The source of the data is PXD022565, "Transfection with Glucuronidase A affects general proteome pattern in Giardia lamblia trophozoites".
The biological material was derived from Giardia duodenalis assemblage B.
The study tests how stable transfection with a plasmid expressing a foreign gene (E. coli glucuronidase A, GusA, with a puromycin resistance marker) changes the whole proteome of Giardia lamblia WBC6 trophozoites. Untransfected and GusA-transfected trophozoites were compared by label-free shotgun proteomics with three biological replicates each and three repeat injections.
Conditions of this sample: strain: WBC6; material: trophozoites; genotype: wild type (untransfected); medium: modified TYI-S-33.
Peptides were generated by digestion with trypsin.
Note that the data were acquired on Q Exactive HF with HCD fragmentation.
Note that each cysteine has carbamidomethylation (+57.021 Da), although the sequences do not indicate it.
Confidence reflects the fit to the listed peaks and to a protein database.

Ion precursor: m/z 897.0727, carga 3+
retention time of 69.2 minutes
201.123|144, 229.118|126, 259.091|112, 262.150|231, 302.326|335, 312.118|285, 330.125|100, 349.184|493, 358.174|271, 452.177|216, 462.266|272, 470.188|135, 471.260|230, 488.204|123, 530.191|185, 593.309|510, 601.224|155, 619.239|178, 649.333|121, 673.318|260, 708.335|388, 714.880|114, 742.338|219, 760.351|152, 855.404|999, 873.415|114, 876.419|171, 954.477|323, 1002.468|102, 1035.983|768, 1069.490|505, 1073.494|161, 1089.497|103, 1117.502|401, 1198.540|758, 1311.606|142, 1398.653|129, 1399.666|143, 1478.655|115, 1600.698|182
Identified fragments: 262.150 is y2 +SR, 349.184 is y3 +S, 462.266 is y4 +L, 593.309 is y5 +M, 708.335 is y6 +D, 855.404 is y7 +F, 954.477 is y8 +V, 1069.490 is y9 +D, 1198.540 is y10 +E, 1311.606 is y11 +I, 1398.653 is y12 +S, 1600.698 is y14 +SD, 1035.983 is y18^2, 259.091 is b2 +EE, 330.125 is b3 +A, 488.204 is b5 +AS, 619.239 is b6 +M, 1089.497 is b10, 312.118 is b3-H2O, 470.188 is b5-H2O, 601.224 is b6-H2O, 201.123 is internal IS, 358.174 is internal PPY, 471.260 is internal PPYI, 673.318 is internal PPYISD, 1399.666 is y12+i
Top hit: EEAASMPPYISDSIEDVFDMLSSR
Confidence: 99%
Mods: none
Monoisotopic mass: 2688.1935 Da
Precursor error: +1.0 ppm
Residues whose order the peaks leave open: A4-S5, P7-I10, S11-D12, S23-R24